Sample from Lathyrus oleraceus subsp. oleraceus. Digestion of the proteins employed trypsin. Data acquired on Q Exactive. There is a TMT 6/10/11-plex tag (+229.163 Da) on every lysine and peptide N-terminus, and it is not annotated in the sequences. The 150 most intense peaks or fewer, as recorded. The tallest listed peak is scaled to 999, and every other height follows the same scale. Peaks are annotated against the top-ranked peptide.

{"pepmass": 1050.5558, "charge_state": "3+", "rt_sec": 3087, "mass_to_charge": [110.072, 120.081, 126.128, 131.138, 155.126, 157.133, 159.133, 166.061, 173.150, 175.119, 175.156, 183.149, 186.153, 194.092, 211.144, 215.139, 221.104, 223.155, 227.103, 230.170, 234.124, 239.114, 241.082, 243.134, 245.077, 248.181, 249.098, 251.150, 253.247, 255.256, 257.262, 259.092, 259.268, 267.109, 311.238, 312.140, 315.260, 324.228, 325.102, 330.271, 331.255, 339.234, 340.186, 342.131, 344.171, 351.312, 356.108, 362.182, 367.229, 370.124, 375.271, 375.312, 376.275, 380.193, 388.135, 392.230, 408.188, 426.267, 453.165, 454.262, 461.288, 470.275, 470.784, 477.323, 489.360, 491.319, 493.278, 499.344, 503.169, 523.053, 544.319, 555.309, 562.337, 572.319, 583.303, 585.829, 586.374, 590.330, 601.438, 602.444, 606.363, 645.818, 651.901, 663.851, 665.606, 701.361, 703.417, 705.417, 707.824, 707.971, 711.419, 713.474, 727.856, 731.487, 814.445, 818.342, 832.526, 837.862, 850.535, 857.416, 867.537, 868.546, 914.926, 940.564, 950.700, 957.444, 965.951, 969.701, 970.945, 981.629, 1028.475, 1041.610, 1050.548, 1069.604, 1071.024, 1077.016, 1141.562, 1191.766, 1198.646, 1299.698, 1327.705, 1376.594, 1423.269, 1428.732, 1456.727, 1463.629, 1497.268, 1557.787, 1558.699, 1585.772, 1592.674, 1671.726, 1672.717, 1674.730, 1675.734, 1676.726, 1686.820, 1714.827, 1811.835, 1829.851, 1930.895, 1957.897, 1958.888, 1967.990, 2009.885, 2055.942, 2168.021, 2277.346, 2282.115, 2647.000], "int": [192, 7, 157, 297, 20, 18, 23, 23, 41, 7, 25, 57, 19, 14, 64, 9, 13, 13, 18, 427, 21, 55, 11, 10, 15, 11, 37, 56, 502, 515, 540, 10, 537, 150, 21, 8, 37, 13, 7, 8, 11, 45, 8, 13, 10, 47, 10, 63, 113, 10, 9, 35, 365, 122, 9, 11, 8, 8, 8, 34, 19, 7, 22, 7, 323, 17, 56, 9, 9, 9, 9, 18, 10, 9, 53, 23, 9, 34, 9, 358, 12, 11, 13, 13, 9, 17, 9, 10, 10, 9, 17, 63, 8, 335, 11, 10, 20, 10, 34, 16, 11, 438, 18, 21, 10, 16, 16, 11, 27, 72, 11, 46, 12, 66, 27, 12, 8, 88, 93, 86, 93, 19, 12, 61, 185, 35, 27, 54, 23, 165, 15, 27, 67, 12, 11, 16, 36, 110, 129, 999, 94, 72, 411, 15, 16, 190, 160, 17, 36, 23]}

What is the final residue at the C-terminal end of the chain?
It is lysine (K).

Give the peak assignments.
376.275,y1
489.360,y2
602.444,y3
731.487,y4
868.546,y5
981.629,y6
491.319,y6^2
1191.766,y8
367.229,b1
454.262,b2
583.303,b3
940.564,b4
470.784,b4^2
1069.604,b5
1198.646,b6
1456.727,b8
1585.772,b9
1714.827,b10
1829.851,b11
1958.888,b12
2055.942,b13
1028.475,b13^2
2282.115,b15
1141.562,b15^2
713.474,y4-H2O
850.535,y5-H2O
651.901,y9-H2O^2
1811.835,b11-H2O
970.945,b12-H2O^2
339.234,a1
426.267,a2
555.309,a3
1041.610,a5
1428.732,a8
1557.787,a9
1686.820,a10
1930.895,a12
1050.548,p^3
183.149,internal PL-CO
211.144,internal PL
215.139,internal EI-CO
223.155,internal IH-CO
227.103,internal EP
239.114,internal HE-CO
241.082,internal EE-H2O
243.134,internal EI
245.077,internal ED
249.098,internal HE-H2O
251.150,internal IH
259.092,internal EE
267.109,internal HE
324.228,internal PLI
340.186,internal EPL
342.131,internal DEP
362.182,internal IHE-H2O
370.124,internal EEE-H2O
380.193,internal IHE
388.135,internal EEE
461.288,internal PLIH
493.278,internal LIHE
590.330,internal PLIHE
703.417,internal PLIHEI
110.072,imm. H
230.170,cleaved tag
126.128,reporter
131.138,reporter

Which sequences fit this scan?
HSEKEEEEEEDEPLIHEIIK (prob. 99%)